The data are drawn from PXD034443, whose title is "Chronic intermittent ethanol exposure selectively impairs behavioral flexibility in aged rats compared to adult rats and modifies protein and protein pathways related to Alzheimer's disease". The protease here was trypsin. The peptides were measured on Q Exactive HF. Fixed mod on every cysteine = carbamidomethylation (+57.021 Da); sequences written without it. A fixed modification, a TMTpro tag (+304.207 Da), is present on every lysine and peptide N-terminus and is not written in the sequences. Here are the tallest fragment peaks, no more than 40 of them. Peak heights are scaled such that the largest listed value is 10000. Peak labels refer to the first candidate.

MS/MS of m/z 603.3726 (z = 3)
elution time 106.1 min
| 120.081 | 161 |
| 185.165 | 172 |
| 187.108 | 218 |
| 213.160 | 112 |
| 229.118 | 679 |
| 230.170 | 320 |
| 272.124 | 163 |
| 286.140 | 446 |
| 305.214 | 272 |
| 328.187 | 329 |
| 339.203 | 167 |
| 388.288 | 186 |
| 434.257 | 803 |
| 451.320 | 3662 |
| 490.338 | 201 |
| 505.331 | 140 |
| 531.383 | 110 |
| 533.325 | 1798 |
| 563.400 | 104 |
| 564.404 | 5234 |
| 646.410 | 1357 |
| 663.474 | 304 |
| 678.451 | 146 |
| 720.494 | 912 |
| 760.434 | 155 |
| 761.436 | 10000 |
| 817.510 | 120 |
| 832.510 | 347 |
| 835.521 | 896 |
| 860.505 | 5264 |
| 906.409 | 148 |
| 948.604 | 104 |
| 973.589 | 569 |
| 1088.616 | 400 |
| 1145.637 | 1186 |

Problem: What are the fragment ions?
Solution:
y1: 451.320
y2: 564.404
y3: 663.474
y4: 720.494
y5: 835.521
y6: 948.604
b1: 434.257
b2: 533.325
b3: 646.410
b4: 761.436
b5: 860.505
b6: 973.589
b7: 1088.616
b8: 1145.637
y5-H2O: 817.510
a2: 505.331
a5: 832.510
internal VL-CO: 185.165
internal VL: 213.160
internal LD: 229.118
internal DGV: 272.124
internal LDG: 286.140
internal VLD: 328.187
intact tag: 305.214

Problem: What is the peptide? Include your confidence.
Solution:
#1 EVLDVLDGVLK (0.99)